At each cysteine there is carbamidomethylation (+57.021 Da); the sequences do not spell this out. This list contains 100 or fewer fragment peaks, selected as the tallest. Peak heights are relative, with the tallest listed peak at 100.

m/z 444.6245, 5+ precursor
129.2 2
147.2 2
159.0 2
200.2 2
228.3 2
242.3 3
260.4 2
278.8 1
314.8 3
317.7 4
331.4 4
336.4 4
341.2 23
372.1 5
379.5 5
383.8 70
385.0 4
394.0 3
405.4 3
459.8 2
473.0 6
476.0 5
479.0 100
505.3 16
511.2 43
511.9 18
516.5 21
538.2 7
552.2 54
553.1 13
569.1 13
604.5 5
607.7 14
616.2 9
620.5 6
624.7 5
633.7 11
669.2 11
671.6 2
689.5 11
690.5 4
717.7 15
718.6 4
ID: ASGDKETPPAEGEGHEAPIAKK - fairly confident
Chemical formula: C94H151N27O35
Monoisotopic mass: 2218.0866 Da
Explained intensity: 39%
From protein: SH3 and PX domain-containing protein 2A (SH3PXD2A, Q5TCZ1)
Location: 355-376
Taxon: Homo sapiens
Precursor neutral mass: 2218.086 Da
Assigned peaks:
y14+++: 479.0
y15+++: 511.2
y14++: 717.7
y11++: 569.1
b7: 689.5
y12++: 633.7
y13++: 669.2
b7 13C: 690.5
y1: 147.2
b2: 159.0

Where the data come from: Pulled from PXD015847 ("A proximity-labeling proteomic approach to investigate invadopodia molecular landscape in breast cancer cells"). The sample was prepared from Homo sapiens. Digestion of the proteins employed trypsin. The mass spectrometer used for acquisition was LTQ Orbitrap Velos. Expect fragment mass errors of up to 0.5 m/z.